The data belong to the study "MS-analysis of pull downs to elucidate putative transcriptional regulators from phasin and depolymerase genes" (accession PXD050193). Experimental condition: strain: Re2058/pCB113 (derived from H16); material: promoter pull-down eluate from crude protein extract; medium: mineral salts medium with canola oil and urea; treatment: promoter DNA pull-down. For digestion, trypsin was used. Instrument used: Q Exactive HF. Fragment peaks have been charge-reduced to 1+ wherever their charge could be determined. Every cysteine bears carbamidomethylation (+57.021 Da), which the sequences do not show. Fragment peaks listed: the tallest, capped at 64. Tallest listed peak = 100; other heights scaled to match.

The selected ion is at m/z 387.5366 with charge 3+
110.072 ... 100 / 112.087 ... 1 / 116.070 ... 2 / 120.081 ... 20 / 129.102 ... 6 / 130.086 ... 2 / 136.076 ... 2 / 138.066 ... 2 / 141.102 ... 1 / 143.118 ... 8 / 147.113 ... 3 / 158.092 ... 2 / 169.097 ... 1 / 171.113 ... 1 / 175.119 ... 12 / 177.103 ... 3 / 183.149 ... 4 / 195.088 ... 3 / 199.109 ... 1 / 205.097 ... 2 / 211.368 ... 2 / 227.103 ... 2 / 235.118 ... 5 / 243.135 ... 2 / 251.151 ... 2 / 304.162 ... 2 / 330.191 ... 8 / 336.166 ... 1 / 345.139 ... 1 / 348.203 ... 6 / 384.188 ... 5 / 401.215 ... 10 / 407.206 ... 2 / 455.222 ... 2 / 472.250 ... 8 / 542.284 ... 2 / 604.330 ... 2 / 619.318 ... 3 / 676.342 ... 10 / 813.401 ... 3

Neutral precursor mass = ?
The calculation (m/z − 1.00728) × 3 returns 1159.588 Da.

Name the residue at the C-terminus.
Residue: arginine (R).

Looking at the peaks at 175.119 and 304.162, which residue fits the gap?
The observed gap, 129.043, agrees with the residue mass of glutamate (E), 129.043.

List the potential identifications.
HPLHGFAPER
Probability: 0.99
Not ruled out: none

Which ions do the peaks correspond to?
imm. H: 110.072
imm. R-NH3: 112.087
imm. F: 120.081
internal-AP-CO: 141.102
y1-NH3: 158.092
internal-AP: 169.097
y1: 175.119
internal-GF-CO: 177.103
internal-HG: 195.088
internal-PE-CO: 199.109
internal-GF: 205.097
internal-PE: 227.103
b2: 235.118
b4²⁺: 243.135
internal-LH: 251.151
y2: 304.162
b3-H2O: 330.191
b3: 348.203
y3-NH3: 384.188
y3: 401.215
y7²⁺: 407.206
y4-NH3: 455.222
y4: 472.250
b5: 542.284
y5: 619.318
y6: 676.342
y7: 813.401

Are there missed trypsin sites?
Count: 0.

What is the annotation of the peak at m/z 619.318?
m/z: 619.318 | Ion: y5 | Description: the last 5 residues (FAPER), charge 1+

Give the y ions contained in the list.
y1, y2, y3, y4, y5, y6 and y7.

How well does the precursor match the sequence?
Error in ppm: -0.6 (calculated m/z 387.5368).